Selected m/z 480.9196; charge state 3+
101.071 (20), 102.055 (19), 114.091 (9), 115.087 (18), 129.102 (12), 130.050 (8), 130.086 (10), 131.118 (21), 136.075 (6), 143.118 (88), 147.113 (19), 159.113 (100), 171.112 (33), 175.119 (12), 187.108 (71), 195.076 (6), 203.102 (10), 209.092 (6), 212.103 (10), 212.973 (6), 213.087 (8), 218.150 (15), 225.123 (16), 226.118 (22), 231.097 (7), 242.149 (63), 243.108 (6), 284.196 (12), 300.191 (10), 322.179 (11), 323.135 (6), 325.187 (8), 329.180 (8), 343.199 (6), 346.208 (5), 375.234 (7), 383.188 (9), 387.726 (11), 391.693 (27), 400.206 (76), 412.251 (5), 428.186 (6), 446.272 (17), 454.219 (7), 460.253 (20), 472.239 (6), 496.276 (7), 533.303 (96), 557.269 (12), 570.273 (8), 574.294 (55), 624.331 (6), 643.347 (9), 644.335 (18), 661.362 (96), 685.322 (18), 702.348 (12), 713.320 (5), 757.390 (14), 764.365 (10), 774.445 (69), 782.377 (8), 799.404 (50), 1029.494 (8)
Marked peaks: imm(Q) (101.071), imm(E) (102.055), y1-H2O (129.102), y1-NH3 (130.086), a2 (143.118), y1 (147.113), b2 (171.112), y2 (218.150), b3 (284.196), internal-LQT-H2O (325.187), y3-NH3 (329.180), internal-LQT (343.199), y3 (346.208), y7-NH3++ (391.693), y7++ (400.206), b4 (412.251), internal-NNQA (428.186), y4 (460.253), internal-LQTE (472.239), b5-NH3 (496.276), y5-NH3 (557.269), y10-H2O++ (570.273), y5 (574.294), b6-H2O (624.331), y6-NH3 (685.322), y6 (702.348), y7-NH3 (782.377), y7 (799.404), y9 (1029.494)
Best hit: GLLQTEPQNNQAK
Confidence: high, 99%
Molecular formula: C60H101N19O22; Calculated monoisotopic mass: 1439.7369 Da; Precursor mass error: +0.1 ppm; Share of listed intensity explained: 42%; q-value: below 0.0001; Protein match: Mitochondrial fission 1 protein (FIS1, Q3T0I5); Location: 96-108; Species: Bos taurus; Measured neutral mass: 1439.737 Da; Residues the ladder does not order: G1-L2, T5-E6

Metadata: The specimen is from Bos taurus. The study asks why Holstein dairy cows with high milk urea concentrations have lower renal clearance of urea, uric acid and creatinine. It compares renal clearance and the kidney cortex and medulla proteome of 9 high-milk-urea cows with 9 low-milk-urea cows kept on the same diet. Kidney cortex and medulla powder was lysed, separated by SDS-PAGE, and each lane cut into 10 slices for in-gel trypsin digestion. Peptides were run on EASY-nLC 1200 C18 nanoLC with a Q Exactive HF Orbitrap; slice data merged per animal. Experimental condition: strain: German Holstein; material: kidney cortex and medulla; medium: total mixed ration, 15% crude protein. Digestion was done with trypsin. Which instrument? Q Exactive HF.